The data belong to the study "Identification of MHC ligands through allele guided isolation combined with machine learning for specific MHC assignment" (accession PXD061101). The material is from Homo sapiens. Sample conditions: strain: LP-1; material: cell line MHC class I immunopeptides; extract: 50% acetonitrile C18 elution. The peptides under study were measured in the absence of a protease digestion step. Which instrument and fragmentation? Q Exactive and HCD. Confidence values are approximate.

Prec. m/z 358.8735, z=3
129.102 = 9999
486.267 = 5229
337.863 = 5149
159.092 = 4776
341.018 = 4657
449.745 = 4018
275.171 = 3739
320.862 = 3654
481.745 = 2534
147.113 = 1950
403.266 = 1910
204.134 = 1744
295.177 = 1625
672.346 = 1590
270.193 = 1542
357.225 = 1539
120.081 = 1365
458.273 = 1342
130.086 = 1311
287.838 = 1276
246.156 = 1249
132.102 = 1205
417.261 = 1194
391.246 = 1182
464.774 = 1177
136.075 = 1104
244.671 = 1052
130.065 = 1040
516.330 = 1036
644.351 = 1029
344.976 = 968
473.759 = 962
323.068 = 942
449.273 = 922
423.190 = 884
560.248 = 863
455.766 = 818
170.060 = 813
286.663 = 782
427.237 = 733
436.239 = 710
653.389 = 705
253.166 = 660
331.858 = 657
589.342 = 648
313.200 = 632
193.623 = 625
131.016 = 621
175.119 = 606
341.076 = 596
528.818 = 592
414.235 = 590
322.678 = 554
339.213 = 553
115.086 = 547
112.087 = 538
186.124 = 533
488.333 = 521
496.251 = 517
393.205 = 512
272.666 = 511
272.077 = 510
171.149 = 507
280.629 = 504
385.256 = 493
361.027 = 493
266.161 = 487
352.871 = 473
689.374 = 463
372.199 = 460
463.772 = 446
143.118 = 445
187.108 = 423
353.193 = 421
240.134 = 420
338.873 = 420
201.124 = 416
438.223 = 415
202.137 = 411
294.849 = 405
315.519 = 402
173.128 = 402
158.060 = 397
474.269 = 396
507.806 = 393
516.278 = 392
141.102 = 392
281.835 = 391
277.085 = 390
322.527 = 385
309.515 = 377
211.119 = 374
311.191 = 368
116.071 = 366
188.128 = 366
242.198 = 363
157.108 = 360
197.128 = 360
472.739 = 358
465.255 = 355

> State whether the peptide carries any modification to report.
Negative.

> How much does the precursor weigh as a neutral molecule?
1073.599 Da, the result of (m/z minus 1.00728) times 3.

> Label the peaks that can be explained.
y1 = 147.113, y2 = 204.134, y3 = 275.171, y4 = 403.266, y4^2+ = 202.137, y5 = 589.342, y5^2+ = 295.177, y6^3+ = 240.134, b2 = 270.193, b3 = 357.225, b4 = 486.267, b5 = 672.346, b7^2+ = 436.239, y1-H2O = 129.102, y1-NH3 = 130.086, y2-H2O = 186.124, y2-NH3 = 187.108, y4-H2O = 385.256, y4-NH3^2+ = 193.623, y5-NH3^2+ = 286.663, b2-NH3 = 253.166, b3-H2O = 339.213, b7-H2O^2+ = 427.237, a2 = 242.198, a4 = 458.273, a5 = 644.351, prec-H2O^3+ = 352.871, imm R-NH3 = 112.087, imm W = 159.092

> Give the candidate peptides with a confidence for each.
1) RLSEWKAGK, probability 99%